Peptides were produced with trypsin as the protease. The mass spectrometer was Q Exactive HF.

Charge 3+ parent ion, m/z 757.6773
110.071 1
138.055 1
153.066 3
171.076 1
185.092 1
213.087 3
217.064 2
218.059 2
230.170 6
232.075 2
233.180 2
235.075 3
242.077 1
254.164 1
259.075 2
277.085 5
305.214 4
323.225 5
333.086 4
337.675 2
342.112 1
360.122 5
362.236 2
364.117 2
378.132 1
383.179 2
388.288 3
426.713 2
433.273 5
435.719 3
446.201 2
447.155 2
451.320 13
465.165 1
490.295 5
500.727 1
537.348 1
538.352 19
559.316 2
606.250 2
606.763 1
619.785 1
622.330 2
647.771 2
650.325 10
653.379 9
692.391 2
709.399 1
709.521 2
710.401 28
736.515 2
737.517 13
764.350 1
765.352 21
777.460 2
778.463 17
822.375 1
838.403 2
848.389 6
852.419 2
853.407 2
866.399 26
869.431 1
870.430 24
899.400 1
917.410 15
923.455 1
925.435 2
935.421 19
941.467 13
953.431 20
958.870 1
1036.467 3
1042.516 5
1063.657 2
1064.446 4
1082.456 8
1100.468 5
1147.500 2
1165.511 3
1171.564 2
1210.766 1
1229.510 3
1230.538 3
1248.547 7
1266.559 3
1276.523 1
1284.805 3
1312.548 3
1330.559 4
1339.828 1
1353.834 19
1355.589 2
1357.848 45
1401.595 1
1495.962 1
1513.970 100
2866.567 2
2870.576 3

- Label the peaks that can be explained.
  710.401	y4
866.399	b6
870.430	y5
765.352	b5
953.431	b7
935.421	b7-H2O
538.352	y2
451.320	y1
941.467	y6
650.325	b4
653.379	y3
1082.456	b8-H2O
848.389	b6-H2O
1042.516	y7
433.273	b2
1100.468	b8
490.295	b3
360.122	int(M[Oxidation]ET-H2O)
277.085	int(M[Oxidation]E)
305.214	whole tag
1330.559	b10
333.086	int(GC[Carbamidomethyl]D)
235.075	int(SM[Oxidation])
1312.548	b10-H2O
1266.559	b10-CH4SO
1165.511	b9-CH4SO
435.719	y5(2+)
1036.467	b8-CH4SO
1229.510	b9
362.236	b1
925.435	a7
426.713	y5-H2O(2+)
217.064	int(SM[Oxidation]-H2O)
1171.564	y8
852.419	y5-H2O
259.075	int(M[Oxidation]E-H2O)
364.117	int(SM[Oxidation]E)
853.407	y5-NH3
692.391	y4-H2O
838.403	a6
218.059	int(GC[Carbamidomethyl])
622.330	a4
232.075	int(AC[Carbamidomethyl])
1401.595	b11
378.132	int(M[Oxidation]ET)
465.165	int(TSM[Oxidation]E)
923.455	y6-H2O

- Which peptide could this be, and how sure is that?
  [TMTpro]-GAGC[Carbamidomethyl]DTSM[Oxidation]ETAC[Carbamidomethyl]GDSK[TMTpro]
Conf.: 99%
Could also be: n/a

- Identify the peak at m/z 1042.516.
  The peak at m/z 1042.516 belongs to y7, i.e. the last 7 residues (TACGDSK), charge 1+.

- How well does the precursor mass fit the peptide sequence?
  Error -0.4 ppm vs. calculated m/z 757.6776.

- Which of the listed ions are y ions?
  y1, y2, y3, y4, y5, y6, y7 and y8.

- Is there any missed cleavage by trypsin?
  Missed cleavages: none.